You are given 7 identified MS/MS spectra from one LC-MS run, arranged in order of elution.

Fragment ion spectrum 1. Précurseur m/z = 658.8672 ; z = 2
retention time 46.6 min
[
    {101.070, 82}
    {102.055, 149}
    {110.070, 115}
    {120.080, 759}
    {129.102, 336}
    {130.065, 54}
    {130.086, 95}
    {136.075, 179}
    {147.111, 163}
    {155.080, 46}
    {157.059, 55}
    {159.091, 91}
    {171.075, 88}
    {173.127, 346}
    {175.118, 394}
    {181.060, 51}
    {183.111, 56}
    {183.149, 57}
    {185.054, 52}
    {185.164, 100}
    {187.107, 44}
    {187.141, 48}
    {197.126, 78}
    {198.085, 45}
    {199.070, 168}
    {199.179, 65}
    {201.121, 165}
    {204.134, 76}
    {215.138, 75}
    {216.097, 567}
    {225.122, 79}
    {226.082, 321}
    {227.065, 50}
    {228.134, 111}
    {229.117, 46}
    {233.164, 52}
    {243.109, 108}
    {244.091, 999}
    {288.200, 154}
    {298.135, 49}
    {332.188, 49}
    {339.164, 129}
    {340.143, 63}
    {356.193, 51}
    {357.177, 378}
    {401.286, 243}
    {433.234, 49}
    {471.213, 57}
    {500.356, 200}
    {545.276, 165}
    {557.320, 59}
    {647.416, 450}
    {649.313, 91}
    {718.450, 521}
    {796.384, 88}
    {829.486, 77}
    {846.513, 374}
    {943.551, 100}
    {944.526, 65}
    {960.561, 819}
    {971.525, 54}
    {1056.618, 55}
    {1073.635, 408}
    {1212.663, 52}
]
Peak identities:
m/z 175.118: y1 +R
m/z 288.200: y2 +L
m/z 401.286: y3 +I
m/z 500.356: y4 +V
m/z 647.416: y5 +F
m/z 718.450: y6 +A
m/z 846.513: y7 +Q
m/z 960.561: y8 +N
m/z 1073.635: y9 +L
m/z 244.091: b2 +NE
m/z 357.177: b3 +L
m/z 471.213: b4 +N
m/z 829.486: y7-NH3
m/z 943.551: y8-NH3
m/z 1056.618: y9-NH3
m/z 226.082: b2-H2O
m/z 227.065: b2-NH3
m/z 339.164: b3-H2O
m/z 340.143: b3-NH3
m/z 216.097: a2
m/z 228.134: int(LN)
m/z 243.109: int(NQ)
m/z 356.193: int(LNQ)
m/z 101.070: imm(Q)
m/z 102.055: imm(E)
m/z 120.080: imm(F)
Sequences that fit:
* NELNQAFVILR (very high)
Modified residues: none
Chemical formula: C59H97N17O17
Calculated mass: 1315.7248 Da
Explained intensity: 68%
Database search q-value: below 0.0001
Observed mass: 1315.720 Da
Residues the ladder does not order: N1-E2

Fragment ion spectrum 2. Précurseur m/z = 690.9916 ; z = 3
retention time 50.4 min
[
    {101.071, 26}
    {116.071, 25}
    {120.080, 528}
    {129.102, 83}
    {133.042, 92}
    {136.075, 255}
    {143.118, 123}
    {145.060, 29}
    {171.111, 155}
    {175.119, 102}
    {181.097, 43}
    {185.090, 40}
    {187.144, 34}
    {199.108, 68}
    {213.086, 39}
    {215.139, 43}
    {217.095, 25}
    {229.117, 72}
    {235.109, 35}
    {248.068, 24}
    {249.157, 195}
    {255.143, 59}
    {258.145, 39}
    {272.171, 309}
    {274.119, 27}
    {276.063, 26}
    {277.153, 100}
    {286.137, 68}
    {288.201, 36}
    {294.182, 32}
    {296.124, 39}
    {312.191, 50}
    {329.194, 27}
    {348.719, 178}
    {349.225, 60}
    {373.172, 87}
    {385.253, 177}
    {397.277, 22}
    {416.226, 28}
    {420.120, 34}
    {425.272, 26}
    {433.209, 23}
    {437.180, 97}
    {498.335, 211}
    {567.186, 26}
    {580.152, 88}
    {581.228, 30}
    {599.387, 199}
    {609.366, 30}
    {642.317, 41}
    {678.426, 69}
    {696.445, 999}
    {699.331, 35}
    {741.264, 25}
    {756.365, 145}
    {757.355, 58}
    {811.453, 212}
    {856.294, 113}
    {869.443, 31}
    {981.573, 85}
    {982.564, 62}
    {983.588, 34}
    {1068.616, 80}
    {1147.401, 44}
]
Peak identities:
m/z 175.119: y1 +R
m/z 272.171: y2 +P
m/z 385.253: y3 +I
m/z 498.335: y4 +L
m/z 599.387: y5 +T
m/z 696.445: y6 +P
m/z 348.719: y6++
m/z 811.453: y7 +D
m/z 981.573: y9 +GL
m/z 1068.616: y10 +S
m/z 277.153: b2 +YL
m/z 437.180: b3 +C[+57.0215]
m/z 581.228: b5 +SG
m/z 741.264: b6 +C[+57.0215]
m/z 856.294: b7 +D
m/z 1147.401: b10 +FSG
m/z 255.143: y2-NH3
m/z 678.426: y6-H2O
m/z 249.157: a2
m/z 143.118: int(GL-CO)
m/z 145.060: int(SG)
m/z 171.111: int(GL)
m/z 181.097: int(PT-H2O)
m/z 185.090: int(DP-CO)
m/z 187.144: int(TL-CO)
m/z 199.108: int(PT)
m/z 213.086: int(DP)
m/z 215.139: int(TL)
m/z 229.117: int(LD)
m/z 248.068: int(C[+57.0215]S)
m/z 258.145: int(SGL)
m/z 274.119: int(LC[+57.0215])
m/z 276.063: int(C[+57.0215]D)
m/z 286.137: int(GLD)
m/z 294.182: int(PTL-H2O)
m/z 312.191: int(PTL)
m/z 373.172: int(SGLD)
m/z 425.272: int(PTLI)
m/z 120.080: imm(F)
m/z 133.042: imm(C(cam))
m/z 136.075: imm(Y)
Sequences that fit:
* YLC[+57.0215]SGC[+57.0215]DFSGLDPTLIPR (very high)
Modified residues: carbamidomethylation on C3 and carbamidomethylation on C6
Chemical formula: C90H139N23O29S2
Calculated mass: 2069.9550 Da
Explained intensity: 84%
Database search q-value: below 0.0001
Observed mass: 2069.953 Da
Residues the ladder does not order: Y1-L2, S4-G5

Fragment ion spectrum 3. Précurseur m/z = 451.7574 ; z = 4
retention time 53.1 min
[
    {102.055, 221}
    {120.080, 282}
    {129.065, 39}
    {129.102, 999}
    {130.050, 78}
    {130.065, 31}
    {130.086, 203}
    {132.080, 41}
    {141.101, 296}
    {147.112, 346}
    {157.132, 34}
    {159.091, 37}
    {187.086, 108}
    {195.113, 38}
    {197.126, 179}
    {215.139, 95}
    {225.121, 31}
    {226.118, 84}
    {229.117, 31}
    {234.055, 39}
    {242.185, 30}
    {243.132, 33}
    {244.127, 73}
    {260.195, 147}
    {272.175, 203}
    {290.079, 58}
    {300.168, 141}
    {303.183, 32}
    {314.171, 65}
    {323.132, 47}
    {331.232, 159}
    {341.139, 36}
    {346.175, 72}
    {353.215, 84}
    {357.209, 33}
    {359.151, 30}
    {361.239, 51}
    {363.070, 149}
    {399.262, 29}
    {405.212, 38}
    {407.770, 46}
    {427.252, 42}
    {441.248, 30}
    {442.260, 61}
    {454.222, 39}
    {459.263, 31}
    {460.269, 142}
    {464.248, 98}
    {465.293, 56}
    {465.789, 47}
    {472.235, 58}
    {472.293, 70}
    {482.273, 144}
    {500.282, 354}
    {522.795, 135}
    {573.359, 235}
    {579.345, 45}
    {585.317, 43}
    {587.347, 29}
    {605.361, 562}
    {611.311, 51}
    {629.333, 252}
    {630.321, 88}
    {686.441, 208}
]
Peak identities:
m/z 147.112: y1 +K
m/z 260.195: y2 +L
m/z 331.232: y3 +A
m/z 460.269: y4 +E
m/z 573.359: y5 +L
m/z 686.441: y6 +I
m/z 407.770: y7++ +K
m/z 522.795: y9++ +DD
m/z 579.345: y10++ +L
m/z 243.132: b2 +EI
m/z 129.102: y1-H2O
m/z 130.086: y1-NH3
m/z 242.185: y2-H2O
m/z 442.260: y4-H2O
m/z 399.262: y7-NH3++
m/z 225.121: b2-H2O
m/z 353.215: b3-H2O
m/z 500.282: b4-H2O
m/z 629.333: b5-H2O
m/z 102.055: a1
m/z 215.139: a2
m/z 229.117: int(LD)
m/z 244.127: int(DK)
m/z 314.171: int(LEA)
m/z 357.209: int(DKI)
m/z 359.151: int(DDK)
m/z 405.212: int(KFE)
m/z 427.252: int(ILEA)
m/z 472.235: int(LDDK)
m/z 120.080: imm(F)
Sequences that fit:
* EIKFELDDKILEALK (very high)
Modified residues: none
Chemical formula: C83H138N18O26
Calculated mass: 1803.0030 Da
Explained intensity: 59%
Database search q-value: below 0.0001
Observed mass: 1803.000 Da
Residues the ladder does not order: E1-I2, K3-E5

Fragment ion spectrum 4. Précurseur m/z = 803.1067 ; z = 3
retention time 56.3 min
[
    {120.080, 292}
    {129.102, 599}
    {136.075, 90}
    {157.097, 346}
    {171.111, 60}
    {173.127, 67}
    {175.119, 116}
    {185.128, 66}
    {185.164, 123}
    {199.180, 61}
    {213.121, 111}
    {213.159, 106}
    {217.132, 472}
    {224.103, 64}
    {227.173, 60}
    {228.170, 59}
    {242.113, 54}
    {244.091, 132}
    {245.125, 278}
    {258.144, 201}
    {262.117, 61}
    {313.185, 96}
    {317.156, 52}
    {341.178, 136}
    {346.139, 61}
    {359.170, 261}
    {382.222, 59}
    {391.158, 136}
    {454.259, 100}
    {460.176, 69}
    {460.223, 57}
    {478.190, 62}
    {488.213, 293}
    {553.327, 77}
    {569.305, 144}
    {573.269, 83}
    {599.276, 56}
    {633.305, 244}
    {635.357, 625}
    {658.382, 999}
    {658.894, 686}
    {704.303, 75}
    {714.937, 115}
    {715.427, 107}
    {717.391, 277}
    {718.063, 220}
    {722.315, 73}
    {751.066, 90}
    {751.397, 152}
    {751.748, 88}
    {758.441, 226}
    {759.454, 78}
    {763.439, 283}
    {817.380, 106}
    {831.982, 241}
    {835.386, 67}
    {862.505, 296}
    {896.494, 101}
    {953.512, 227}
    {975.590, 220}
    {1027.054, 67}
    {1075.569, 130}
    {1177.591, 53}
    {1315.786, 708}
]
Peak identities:
m/z 175.119: y1 +R
m/z 635.357: y5
m/z 763.439: y6 +K
m/z 382.222: y6++
m/z 862.505: y7 +V
m/z 975.590: y8 +I
m/z 1315.786: y12
m/z 658.382: y12++
m/z 714.937: y13++ +I
m/z 758.441: y14++ +S
m/z 831.982: y15++ +F
m/z 896.494: y16++ +E
m/z 953.512: y17++ +N
m/z 1027.054: y18++ +F
m/z 1075.569: y19++ +P
m/z 717.391: y19+++
m/z 751.066: y20+++ +T
m/z 157.097: b2 +GV
m/z 258.144: b3 +T
m/z 599.276: b6-NH3
m/z 129.102: a2
m/z 185.164: int(VI-CO)
m/z 213.159: int(VI)
m/z 217.132: int(PF-CO)
m/z 224.103: int(PSG-H2O)
m/z 228.170: int(VK)
m/z 242.113: int(PSG)
m/z 244.091: int(NE)
m/z 245.125: int(PF)
m/z 262.117: int(FN)
m/z 341.178: int(PSGV)
m/z 359.170: int(PFN)
m/z 391.158: int(FNE)
m/z 454.259: int(PSGVI)
m/z 478.190: int(NEFS)
m/z 488.213: int(PFNE)
m/z 553.327: int(PSGVIV)
m/z 120.080: imm(F)
m/z 136.075: imm(Y)
m/z 751.397: y20+++ isotope
Sequences that fit:
* GVTPFNEFSIPSGVIVKPYVTR (very high)
Modified residues: none
Chemical formula: C113H175N27O31
Calculated mass: 2406.2947 Da
Explained intensity: 76%
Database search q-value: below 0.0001
Observed mass: 2406.298 Da
Residues the ladder does not order: G1-V2, P11-V14, P18-T21

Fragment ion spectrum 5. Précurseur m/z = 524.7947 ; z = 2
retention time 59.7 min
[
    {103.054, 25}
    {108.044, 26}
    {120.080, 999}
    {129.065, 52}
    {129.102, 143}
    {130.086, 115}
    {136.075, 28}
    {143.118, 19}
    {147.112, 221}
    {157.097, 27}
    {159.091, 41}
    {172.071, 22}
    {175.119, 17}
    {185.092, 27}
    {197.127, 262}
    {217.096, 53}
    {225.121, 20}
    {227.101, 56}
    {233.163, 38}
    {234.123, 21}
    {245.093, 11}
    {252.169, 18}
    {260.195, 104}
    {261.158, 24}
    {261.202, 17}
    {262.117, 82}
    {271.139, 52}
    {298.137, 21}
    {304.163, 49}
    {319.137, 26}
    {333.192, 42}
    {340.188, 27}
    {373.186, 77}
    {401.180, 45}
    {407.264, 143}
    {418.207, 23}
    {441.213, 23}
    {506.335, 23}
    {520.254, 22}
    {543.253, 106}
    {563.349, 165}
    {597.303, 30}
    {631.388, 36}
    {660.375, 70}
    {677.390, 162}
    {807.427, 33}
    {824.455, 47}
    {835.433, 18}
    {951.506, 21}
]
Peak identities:
m/z 147.112: y1 +K
m/z 260.195: y2 +L
m/z 407.264: y3 +F
m/z 506.335: y4 +V
m/z 563.349: y5 +G
m/z 677.390: y6 +N
m/z 824.455: y7 +F
m/z 225.121: b2 +[-17.0265]-QI
m/z 543.253: b5 +FNG
m/z 129.102: y1-H2O
m/z 130.086: y1-NH3
m/z 660.375: y6-NH3
m/z 807.427: y7-NH3
m/z 197.127: a2
m/z 157.097: int(GV)
m/z 172.071: int(NG)
m/z 233.163: int(IF-CO)
m/z 234.123: int(FN-CO)
m/z 261.158: int(IF)
m/z 262.117: int(FN)
m/z 271.139: int(NGV)
m/z 304.163: int(GVF)
m/z 319.137: int(FNG)
m/z 418.207: int(FNGV)
m/z 120.080: imm(F)
Sequences that fit:
* [-17.0265]-QIFNGVFLK (very high)
Modified residues: cyclisation to pyroglutamate on the N-terminus
Chemical formula: C52H77N11O12
Calculated mass: 1047.5753 Da
Explained intensity: 80%
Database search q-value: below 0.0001
Observed mass: 1047.575 Da
Residues the ladder does not order: Q1-I2

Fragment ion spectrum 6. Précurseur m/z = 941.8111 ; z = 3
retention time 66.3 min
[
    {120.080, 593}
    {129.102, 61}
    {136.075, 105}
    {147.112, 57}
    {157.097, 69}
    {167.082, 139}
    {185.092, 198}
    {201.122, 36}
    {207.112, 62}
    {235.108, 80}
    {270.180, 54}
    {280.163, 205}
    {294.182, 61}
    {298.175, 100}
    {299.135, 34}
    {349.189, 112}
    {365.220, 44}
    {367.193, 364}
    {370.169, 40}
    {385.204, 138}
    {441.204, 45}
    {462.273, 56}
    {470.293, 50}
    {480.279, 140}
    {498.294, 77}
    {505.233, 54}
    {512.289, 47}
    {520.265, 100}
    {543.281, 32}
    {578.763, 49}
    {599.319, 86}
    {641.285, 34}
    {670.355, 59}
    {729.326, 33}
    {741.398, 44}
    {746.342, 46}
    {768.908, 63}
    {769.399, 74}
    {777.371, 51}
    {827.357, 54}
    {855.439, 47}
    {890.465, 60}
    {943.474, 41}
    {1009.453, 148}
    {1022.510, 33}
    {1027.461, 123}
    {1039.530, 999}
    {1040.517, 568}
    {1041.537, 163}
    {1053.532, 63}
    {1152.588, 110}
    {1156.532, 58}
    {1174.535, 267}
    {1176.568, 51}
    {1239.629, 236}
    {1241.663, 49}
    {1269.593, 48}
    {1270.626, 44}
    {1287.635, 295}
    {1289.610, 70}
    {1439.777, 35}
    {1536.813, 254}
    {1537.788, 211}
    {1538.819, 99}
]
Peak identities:
m/z 147.112: y1 +K
m/z 294.182: y2 +F
m/z 365.220: y3 +A
m/z 512.289: y4 +F
m/z 599.319: y5 +S
m/z 670.355: y6 +A
m/z 741.398: y7 +A
m/z 855.439: y8 +N
m/z 1039.530: y10 +PS
m/z 520.265: y10++
m/z 1152.588: y11 +L
m/z 1239.629: y12 +S
m/z 1439.777: y14 +SI
m/z 1536.813: y15 +P
m/z 768.908: y15++
m/z 235.108: b2 +YA
m/z 641.285: b5 +YKD
m/z 827.357: b7 +DA
m/z 1027.461: b9 +LS
m/z 1174.535: b10 +F
m/z 1287.635: b11 +I
m/z 129.102: y1-H2O
m/z 1022.510: y10-NH3
m/z 890.465: y17-NH3++
m/z 1009.453: b9-H2O
m/z 505.233: b9-H2O++
m/z 1156.532: b10-H2O
m/z 578.763: b10-H2O++
m/z 1269.593: b11-H2O
m/z 207.112: a2
m/z 157.097: int(PS-CO)
m/z 167.082: int(PS-H2O)
m/z 185.092: int(PS)
m/z 201.122: int(LS)
m/z 298.175: int(IPS)
m/z 299.135: int(PSN)
m/z 498.294: int(PSISL)
m/z 120.080: imm(F)
m/z 136.075: imm(Y)
Sequences that fit:
* YAYKDDALSFIPSISLPSNAASFAFK (very high)
Modified residues: none
Chemical formula: C133H195N29O39
Calculated mass: 2822.4167 Da
Explained intensity: 64%
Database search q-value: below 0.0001
Observed mass: 2822.411 Da
Residues the ladder does not order: Y1-A2, Y3-D5, D6-A7, L8-S9, S13-I14, P17-S18

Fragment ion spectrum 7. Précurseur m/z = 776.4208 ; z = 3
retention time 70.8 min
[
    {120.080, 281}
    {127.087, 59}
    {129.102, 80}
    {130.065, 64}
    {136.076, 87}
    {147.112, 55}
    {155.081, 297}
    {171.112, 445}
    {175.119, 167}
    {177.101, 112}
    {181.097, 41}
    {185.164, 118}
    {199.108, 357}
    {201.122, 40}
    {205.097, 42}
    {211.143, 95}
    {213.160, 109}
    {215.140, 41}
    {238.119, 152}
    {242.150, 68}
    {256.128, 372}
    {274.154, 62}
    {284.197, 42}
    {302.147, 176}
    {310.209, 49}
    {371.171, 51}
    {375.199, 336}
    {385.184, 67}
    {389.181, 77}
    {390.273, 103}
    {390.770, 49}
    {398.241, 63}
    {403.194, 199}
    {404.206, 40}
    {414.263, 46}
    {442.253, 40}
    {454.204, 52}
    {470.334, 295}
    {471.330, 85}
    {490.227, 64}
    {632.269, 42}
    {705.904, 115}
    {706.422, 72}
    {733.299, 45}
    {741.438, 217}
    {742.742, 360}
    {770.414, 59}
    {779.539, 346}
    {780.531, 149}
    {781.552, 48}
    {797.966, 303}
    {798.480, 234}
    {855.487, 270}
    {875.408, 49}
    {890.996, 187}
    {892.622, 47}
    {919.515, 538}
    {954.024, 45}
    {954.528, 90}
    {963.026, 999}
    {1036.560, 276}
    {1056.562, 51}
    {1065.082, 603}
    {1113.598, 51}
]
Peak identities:
m/z 175.119: y1 +R
m/z 414.263: y8++
m/z 705.904: y13++
m/z 741.438: y14++ +A
m/z 797.966: y15++ +L
m/z 855.487: y16++ +D
m/z 890.996: y17++ +A
m/z 919.515: y18++ +G
m/z 963.026: y19++ +S
m/z 1036.560: y20++ +F
m/z 1065.082: y21++ +G
m/z 1113.598: y22++ +P
m/z 199.108: b2 +TP
m/z 256.128: b3 +G
m/z 403.194: b4 +F
m/z 490.227: b5 +S
m/z 442.253: y4-NH3
m/z 954.024: y19-H2O++
m/z 954.528: y19-NH3++
m/z 1056.562: y21-NH3++
m/z 181.097: b2-H2O
m/z 238.119: b3-H2O
m/z 385.184: b4-H2O
m/z 171.112: a2
m/z 375.199: a4
m/z 770.414: precursor-H2O+++
m/z 127.087: int(PG-CO)
m/z 155.081: int(PG)
m/z 177.101: int(GF-CO)
m/z 205.097: int(GF)
m/z 242.150: int(LAG)
m/z 302.147: int(PGF)
m/z 389.181: int(PGFS)
m/z 120.080: imm(F)
Sequences that fit:
* TPGFSGADLANLLNEAAILAGRR (very high)
Modified residues: none
Chemical formula: C101H167N31O32
Calculated mass: 2326.2393 Da
Explained intensity: 71%
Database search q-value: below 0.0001
Observed mass: 2326.241 Da
Residues the ladder does not order: N11-E15, A16-R22

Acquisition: Taxonomy: Arabidopsis thaliana. Proteins were proteolysed with trypsin. The peptides were measured on Q Exactive Plus.